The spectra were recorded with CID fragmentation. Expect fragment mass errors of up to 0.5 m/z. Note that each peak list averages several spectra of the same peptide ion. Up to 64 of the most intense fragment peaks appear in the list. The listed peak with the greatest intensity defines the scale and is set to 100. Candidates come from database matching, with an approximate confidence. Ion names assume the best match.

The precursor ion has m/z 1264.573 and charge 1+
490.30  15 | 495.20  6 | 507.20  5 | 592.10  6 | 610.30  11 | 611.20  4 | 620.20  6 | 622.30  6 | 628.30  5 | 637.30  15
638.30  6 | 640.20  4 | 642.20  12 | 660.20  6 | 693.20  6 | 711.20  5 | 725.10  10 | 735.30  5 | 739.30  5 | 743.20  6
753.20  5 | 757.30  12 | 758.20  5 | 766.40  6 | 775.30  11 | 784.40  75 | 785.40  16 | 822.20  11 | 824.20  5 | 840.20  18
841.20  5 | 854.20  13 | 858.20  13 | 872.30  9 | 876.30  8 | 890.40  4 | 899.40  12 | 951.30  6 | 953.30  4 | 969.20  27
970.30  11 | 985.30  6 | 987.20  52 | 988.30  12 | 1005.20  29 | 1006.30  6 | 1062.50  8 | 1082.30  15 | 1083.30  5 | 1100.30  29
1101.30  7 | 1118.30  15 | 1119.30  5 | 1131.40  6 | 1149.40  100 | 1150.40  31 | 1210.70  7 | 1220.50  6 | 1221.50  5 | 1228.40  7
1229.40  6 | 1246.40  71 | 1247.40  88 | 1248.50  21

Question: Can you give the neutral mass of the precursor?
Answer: The neutral mass is 1263.566 Da, from (m/z − 1.00728) × 1.

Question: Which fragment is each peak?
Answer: 490.30 (y4), 610.30 (b5-18), 611.20 (b5-18 isotope), 637.30 (y5), 638.30 (y5 isotope), 757.30 (b6-18), 758.20 (b6-18 isotope), 775.30 (b6), 784.40 (y6), 785.40 (y6 isotope), 858.20 (b7-18), 899.40 (y7), 987.20 (b8-18), 988.30 (b8-18 isotope), 1005.20 (b8), 1006.30 (b8 isotope), 1100.30 (b9-18), 1101.30 (b9-18 isotope), 1118.30 (b9), 1119.30 (b9 isotope), 1149.40 (y9), 1150.40 (y9 isotope), 1246.40 (parent-18), 1247.40 (parent-17)

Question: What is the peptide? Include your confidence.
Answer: DSYDFFTEIK
ID confidence: very high, 99%

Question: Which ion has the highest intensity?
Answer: Peak at m/z 1149.40, assigned y9: the last 9 residues (SYDFFTEIK), charge 1+.